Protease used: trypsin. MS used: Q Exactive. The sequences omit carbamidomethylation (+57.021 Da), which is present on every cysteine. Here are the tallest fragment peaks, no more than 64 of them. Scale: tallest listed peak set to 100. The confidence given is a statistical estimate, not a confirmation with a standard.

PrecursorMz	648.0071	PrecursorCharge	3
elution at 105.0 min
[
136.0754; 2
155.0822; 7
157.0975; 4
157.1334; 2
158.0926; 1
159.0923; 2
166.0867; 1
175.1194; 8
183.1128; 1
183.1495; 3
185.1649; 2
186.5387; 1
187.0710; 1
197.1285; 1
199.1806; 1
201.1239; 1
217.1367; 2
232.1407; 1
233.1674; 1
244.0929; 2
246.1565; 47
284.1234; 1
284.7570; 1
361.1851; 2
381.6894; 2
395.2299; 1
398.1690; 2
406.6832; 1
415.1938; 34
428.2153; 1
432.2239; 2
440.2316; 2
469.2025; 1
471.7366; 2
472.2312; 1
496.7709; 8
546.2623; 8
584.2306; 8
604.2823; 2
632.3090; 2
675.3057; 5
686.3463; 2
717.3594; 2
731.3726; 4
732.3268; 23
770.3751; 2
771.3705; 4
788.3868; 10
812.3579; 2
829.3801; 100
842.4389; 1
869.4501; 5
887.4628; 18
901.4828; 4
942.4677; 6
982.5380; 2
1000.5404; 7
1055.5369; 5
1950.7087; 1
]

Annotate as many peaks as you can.
* 175.1194 = y1
* 246.1565 = y2
* 432.2239 = y4
* 546.2623 = y5
* 675.3057 = y6
* 732.3268 = y7
* 829.3801 = y8
* 415.1938 = y8^2+
* 942.4677 = y9
* 471.7366 = y9^2+
* 1055.5369 = y10
* 157.0975 = b2
* 361.1851 = b4
* 717.3594 = b7
* 788.3868 = b8
* 887.4628 = b9
* 1000.5404 = b10
* 158.0926 = y1-NH3
* 812.3579 = y8-NH3
* 406.6832 = y8-NH3^2+
* 770.3751 = b8-H2O
* 771.3705 = b8-NH3
* 869.4501 = b9-H2O
* 982.5380 = b10-H2O
* 155.0822 = internal PG
* 187.0710 = internal GE
* 244.0929 = internal DQ
* 284.1234 = internal PGE
* 398.1690 = internal PGEN
* 428.2153 = internal DQLA
* 469.2025 = internal PGENA
* 584.2306 = internal PGENAD

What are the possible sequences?
GVGFDQLAVILPGENADAR (prob. 99%)

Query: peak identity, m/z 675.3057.
m/z 675.3057 is assigned as y6, that is, the last 6 residues (ENADAR), charge 1+.

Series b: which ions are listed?
b2, b4, b7, b8, b9 and b10.

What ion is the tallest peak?
Peak at m/z 829.3801, assigned y8: the last 8 residues (PGENADAR), charge 1+.